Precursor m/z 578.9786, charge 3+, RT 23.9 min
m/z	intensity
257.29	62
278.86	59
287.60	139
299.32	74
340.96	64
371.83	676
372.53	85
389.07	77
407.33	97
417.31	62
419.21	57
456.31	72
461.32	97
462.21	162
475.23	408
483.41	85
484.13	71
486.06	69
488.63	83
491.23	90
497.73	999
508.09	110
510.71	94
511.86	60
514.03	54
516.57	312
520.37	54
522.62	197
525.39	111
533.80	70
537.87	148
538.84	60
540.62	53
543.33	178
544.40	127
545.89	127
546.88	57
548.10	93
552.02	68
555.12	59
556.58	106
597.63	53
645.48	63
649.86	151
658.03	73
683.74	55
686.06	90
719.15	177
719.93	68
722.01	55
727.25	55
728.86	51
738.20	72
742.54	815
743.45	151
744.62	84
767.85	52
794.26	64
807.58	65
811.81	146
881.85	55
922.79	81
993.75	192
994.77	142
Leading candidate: LGQAARPEVAPAPSTGGR
Match probability: 0.99
Modified residues: none
Backbone bonds with an ion: 7 of 17
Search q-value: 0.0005
Ion assignments: y6 2+ = 287.60, y8 2+ = 371.83, y9 2+ = 407.33, b9 2+ = 462.21, b10 2+ = 497.73, y16 3+ = 522.62, b11 2+ = 545.89, y7 = 645.48, y15 2+ = 719.15, y8 = 742.54, y8 isotope = 743.45, y17 2+ = 811.81

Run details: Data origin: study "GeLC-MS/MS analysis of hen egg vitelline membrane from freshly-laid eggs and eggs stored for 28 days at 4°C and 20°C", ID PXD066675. Sample from Gallus gallus. enzyme=trypsin. The instrument in this experiment was LTQ Orbitrap Velos. Fragment m/z values are accurate only to about 0.5.